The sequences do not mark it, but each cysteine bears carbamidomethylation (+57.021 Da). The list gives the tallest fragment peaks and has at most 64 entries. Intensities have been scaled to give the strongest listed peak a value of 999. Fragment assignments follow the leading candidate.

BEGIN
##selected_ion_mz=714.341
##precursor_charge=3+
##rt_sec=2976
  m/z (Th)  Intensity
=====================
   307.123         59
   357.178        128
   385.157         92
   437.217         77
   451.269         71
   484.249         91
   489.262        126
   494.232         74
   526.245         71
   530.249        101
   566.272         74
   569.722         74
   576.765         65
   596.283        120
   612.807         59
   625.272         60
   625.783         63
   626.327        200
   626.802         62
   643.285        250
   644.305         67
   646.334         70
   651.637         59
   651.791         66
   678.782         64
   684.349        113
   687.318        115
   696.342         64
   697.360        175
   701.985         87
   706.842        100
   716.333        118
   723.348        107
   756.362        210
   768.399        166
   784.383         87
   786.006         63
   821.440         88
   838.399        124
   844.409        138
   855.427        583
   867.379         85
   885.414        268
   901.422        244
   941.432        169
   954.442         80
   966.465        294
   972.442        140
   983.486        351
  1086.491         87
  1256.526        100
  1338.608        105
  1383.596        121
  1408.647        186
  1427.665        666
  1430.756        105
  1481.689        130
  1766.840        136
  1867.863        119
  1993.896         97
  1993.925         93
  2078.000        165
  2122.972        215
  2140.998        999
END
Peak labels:
m/z 489.262: y4
m/z 626.327: y5
m/z 697.360: y6
m/z 768.399: y7
m/z 855.427: y8
m/z 983.486: y9
m/z 1766.840: y15
m/z 1867.863: y16
m/z 643.285: b6
m/z 756.362: b7
m/z 885.414: b8
m/z 972.442: b9
m/z 687.318: b12^2+
m/z 838.399: y8-17
m/z 966.465: y9-17
m/z 576.765: y10-17^2+
m/z 1481.689: y13-17
m/z 357.178: b4-18
m/z 494.232: b5-18
m/z 625.272: b6-18
m/z 954.442: b9-18
m/z 2140.998: precursor
Ranked matches:
#1 ATTTHMLESWQSAAHLDNK, 99%
Calculated monoisotopic mass: 2140.0008 Da
Matched intensity: 50%
Protein: Apolipoprotein B (APOB, A0A673Z788)
Protein positions: 1910-1928
Precursor neutral mass: 2140.001 Da
Residues the ladder does not order: A1-T3, H5-M6, L16-K19

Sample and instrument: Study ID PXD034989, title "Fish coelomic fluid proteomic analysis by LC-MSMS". Proteins were proteolysed with trypsin. Spectra were acquired on timsTOF Pro.